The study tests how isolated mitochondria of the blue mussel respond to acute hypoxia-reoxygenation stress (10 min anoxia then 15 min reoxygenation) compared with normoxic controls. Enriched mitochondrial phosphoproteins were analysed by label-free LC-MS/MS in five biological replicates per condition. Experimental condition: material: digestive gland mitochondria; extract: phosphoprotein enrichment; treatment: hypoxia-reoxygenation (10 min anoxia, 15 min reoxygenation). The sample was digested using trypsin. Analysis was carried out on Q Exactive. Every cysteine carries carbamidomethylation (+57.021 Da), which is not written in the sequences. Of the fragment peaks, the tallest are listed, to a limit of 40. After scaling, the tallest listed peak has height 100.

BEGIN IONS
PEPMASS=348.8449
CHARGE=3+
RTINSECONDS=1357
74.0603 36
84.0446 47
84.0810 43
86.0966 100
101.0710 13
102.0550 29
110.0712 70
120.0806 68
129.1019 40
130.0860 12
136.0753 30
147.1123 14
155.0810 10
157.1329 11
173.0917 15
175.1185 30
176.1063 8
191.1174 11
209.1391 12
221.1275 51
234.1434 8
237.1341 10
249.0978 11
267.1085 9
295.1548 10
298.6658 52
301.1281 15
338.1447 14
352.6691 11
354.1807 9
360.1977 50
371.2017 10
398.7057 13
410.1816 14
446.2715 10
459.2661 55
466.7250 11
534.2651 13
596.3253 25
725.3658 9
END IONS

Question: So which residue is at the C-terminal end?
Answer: Arginine (R).

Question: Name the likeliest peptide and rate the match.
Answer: TFAEHVANR (99%)

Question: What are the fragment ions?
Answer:
175.1185  y1
360.1977  y3
459.2661  y4
596.3253  y5
298.6658  y5^2
725.3658  y6
398.7057  y7^2
354.1807  y6-H2O^2
74.0603  a1
221.1275  a2
209.1391  int(HV-CO)
237.1341  int(HV)
249.0978  int(EH-H2O)
267.1085  int(EH)
338.1447  int(AEH)
84.0446  immonium E-H2O
102.0550  immonium E
110.0712  immonium H
120.0806  immonium F

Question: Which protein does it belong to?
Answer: AnmK (MEDL_815, A0A8S3PPN7), residues 260 to 268 (not unique: other genes encoding it, 1).

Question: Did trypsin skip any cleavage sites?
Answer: Count: 0.

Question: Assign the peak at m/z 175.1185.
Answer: The ion y1 gives the peak at m/z 175.1185; it corresponds to the last residue (R), charge 1+.

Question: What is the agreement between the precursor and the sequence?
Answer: The expected m/z is 348.8456, making the error -1.9 ppm.